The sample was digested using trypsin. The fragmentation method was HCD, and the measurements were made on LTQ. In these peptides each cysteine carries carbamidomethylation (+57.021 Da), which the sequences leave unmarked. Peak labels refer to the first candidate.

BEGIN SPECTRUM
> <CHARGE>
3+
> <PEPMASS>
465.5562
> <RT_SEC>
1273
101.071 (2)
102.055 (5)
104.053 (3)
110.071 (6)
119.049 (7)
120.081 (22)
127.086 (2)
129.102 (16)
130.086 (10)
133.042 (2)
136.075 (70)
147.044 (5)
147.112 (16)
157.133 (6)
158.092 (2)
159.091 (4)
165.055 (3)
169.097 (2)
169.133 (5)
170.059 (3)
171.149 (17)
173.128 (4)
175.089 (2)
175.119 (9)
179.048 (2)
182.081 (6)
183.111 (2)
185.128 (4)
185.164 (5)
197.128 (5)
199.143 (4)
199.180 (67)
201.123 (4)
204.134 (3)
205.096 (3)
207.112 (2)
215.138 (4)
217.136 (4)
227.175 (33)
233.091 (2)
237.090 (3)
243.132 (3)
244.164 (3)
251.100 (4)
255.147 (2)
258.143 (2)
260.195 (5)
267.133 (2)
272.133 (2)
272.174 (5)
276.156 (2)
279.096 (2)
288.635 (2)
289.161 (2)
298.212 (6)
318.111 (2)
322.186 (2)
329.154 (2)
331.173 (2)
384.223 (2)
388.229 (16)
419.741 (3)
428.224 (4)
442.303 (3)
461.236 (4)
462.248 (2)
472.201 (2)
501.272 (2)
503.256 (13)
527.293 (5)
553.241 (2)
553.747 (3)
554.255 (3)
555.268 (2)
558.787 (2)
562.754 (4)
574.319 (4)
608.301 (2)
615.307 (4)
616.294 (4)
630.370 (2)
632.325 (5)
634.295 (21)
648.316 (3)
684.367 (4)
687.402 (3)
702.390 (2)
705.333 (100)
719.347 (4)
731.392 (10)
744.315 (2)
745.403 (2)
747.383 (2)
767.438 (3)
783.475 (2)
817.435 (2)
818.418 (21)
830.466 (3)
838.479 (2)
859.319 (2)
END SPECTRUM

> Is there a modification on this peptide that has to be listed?
No, none.

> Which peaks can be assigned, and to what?
y1 = 147.11 | y2 = 260.20 | y6 = 767.44 | y6++ = 384.22 | y7 = 838.48 | y7++ = 419.74 | y8++ = 501.27 | y9++ = 558.79 | y10++ = 616.29 | b2 = 279.10 | y1-H2O = 129.10 | y1-NH3 = 130.09 | a2 = 251.10 | imm(Q) = 101.07 | imm(E) = 102.06 | imm(H) = 110.07 | imm(Y) = 136.08

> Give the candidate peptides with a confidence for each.
YDDYAHEQILK, 0.99

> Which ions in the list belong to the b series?
b2.

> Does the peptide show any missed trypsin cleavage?
No missed sites.